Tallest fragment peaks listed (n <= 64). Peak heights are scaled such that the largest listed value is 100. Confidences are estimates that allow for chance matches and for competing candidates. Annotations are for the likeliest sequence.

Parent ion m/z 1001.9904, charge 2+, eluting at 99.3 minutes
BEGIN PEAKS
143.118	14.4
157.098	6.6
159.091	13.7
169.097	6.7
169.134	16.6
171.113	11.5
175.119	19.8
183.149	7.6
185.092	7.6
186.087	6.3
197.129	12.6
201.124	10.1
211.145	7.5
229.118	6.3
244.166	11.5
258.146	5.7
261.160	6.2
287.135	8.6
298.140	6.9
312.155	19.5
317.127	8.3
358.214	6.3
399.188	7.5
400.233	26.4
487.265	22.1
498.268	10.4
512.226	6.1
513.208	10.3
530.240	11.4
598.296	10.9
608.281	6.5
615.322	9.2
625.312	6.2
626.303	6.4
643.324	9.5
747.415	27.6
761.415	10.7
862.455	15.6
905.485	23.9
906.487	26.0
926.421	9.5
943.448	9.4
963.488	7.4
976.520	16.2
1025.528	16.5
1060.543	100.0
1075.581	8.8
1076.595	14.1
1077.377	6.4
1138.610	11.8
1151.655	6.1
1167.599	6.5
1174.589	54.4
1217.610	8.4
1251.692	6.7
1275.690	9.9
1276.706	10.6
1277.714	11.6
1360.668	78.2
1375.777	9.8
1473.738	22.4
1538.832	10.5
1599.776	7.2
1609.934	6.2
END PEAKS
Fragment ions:
mz,ion
175.12,y1 +R
400.23,y3 +PQ
487.27,y4 +S
747.42,y6 +FL
862.46,y7 +D
963.49,y8 +T
1060.54,y9 +P
1174.59,y10 +N
1360.67,y11 +W
1473.74,y12 +I
530.24,b5
643.32,b6 +I
943.45,b8 +WN
512.23,b5-18
513.21,b5-17
625.31,b6-18
626.30,b6-17
926.42,b8-17
615.32,a6
185.09,internal SP
186.09,internal GQ
201.12,internal LS
261.16,internal FL
287.14,internal TGQ
159.09,imm W
Candidate peptides:
1. WGTGQIWNPTDFLSPQR, firm, 99%
Formula: C92H131N25O26
Theoretical neutral mass: 2001.9697 Da
Precursor error: -1.7 ppm
Share of listed intensity explained: 55%
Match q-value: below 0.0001
From protein: Uncharacterized protein (MXAN_2426, Q1D9M7)
Location: 222-238
Taxon: Myxococcus xanthus
Neutral mass: 2001.966 Da
Likely also present: GVC[Carbamidomethyl]PAEWM[Oxidation]DSEDPLFILYTSGSTGKPK (3+), giving b2 157.10, y2 244.17, b3 317.13, y8 761.42, y10 1025.53, y11 1138.61, y12 1251.69

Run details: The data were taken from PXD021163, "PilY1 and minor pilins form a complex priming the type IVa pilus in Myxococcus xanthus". Species of origin: Myxococcus xanthus DK 1622. Sample conditions: strain: DK1622 derivative. Proteins were subjected to digestion with trypsin. The mass spectrometer used for acquisition was Q Exactive.